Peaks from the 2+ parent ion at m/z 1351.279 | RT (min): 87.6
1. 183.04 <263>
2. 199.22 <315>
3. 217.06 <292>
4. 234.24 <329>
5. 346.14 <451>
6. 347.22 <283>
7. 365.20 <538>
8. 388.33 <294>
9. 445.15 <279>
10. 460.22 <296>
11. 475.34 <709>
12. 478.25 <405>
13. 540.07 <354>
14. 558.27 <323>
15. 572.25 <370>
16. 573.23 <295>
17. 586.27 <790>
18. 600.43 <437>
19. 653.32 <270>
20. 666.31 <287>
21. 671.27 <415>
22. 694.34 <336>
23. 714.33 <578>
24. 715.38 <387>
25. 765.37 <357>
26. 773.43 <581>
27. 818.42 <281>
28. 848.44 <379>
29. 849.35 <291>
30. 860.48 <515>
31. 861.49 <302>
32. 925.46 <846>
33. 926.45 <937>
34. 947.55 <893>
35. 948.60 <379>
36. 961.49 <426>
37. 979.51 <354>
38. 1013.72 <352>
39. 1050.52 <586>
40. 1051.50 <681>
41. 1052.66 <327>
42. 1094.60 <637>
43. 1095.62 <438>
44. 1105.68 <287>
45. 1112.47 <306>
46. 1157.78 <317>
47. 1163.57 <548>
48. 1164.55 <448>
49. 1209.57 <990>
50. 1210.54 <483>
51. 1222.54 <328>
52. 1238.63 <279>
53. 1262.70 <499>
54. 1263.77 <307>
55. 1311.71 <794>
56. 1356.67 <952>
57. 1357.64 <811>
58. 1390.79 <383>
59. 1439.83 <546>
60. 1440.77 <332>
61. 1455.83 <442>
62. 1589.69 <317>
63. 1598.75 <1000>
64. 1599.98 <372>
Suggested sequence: VQHITDATLAIVKGETVPLDVLQIK, probability 0.99
Elemental formula: C122H209N31O37 | Backbone bonds with an ion: 12 of 24 | Protein: Acylglycerol kinase, mitochondrial (AGK, Q53H12) | Species: Homo sapiens | Observed mass: 2700.543 Da
Matched peaks:
1. 183.04 <263> [unassigned]
2. 199.22 <315> [unassigned]
3. 217.06 <292> [unassigned]
4. 234.24 <329> [unassigned]
5. 346.14 <451> [unassigned]
6. 347.22 <283> [unassigned]
7. 365.20 <538> [b3]
8. 388.33 <294> [y3]
9. 445.15 <279> [unassigned]
10. 460.22 <296> [b4-H2O]
11. 475.34 <709> [unassigned]
12. 478.25 <405> [b4]
13. 540.07 <354> [unassigned]
14. 558.27 <323> [unassigned]
15. 572.25 <370> [unassigned]
16. 573.23 <295> [unassigned]
17. 586.27 <790> [unassigned]
18. 600.43 <437> [y5]
19. 653.32 <270> [unassigned]
20. 666.31 <287> [a6]
21. 671.27 <415> [unassigned]
22. 694.34 <336> [b6]
23. 714.33 <578> [unassigned]
24. 715.38 <387> [unassigned]
25. 765.37 <357> [b7]
26. 773.43 <581> [unassigned]
27. 818.42 <281> [unassigned]
28. 848.44 <379> [b8-H2O]
29. 849.35 <291> [unassigned]
30. 860.48 <515> [unassigned]
31. 861.49 <302> [unassigned]
32. 925.46 <846> [y8]
33. 926.45 <937> [unassigned]
34. 947.55 <893> [unassigned]
35. 948.60 <379> [unassigned]
36. 961.49 <426> [b9-H2O]
37. 979.51 <354> [b9]
38. 1013.72 <352> [unassigned]
39. 1050.52 <586> [b10]
40. 1051.50 <681> [unassigned]
41. 1052.66 <327> [unassigned]
42. 1094.60 <637> [unassigned]
43. 1095.62 <438> [unassigned]
44. 1105.68 <287> [unassigned]
45. 1112.47 <306> [unassigned]
46. 1157.78 <317> [b22(2+)]
47. 1163.57 <548> [b11]
48. 1164.55 <448> [b11 isotope]
49. 1209.57 <990> [unassigned]
50. 1210.54 <483> [unassigned]
51. 1222.54 <328> [unassigned]
52. 1238.63 <279> [unassigned]
53. 1262.70 <499> [b12]
54. 1263.77 <307> [b12 isotope]
55. 1311.71 <794> [y12]
56. 1356.67 <952> [unassigned]
57. 1357.64 <811> [unassigned]
58. 1390.79 <383> [b13]
59. 1439.83 <546> [y13]
60. 1440.77 <332> [y13 isotope]
61. 1455.83 <442> [unassigned]
62. 1589.69 <317> [unassigned]
63. 1598.75 <1000> [unassigned]
64. 1599.98 <372> [unassigned]

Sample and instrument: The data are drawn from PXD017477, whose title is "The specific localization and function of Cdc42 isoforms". This sample is of Homo sapiens origin. Sample conditions: strain: HEK; material: cell lysate; extract: GFP-Trap immunoprecipitation, on-bead trypsin/LysC digest; time: 2 days after transfection. The protein sample was treated with trypsin for digestion. Instrument = Orbitrap Fusion; fragmentation = HCD. Expect fragment mass errors of up to 0.5 m/z.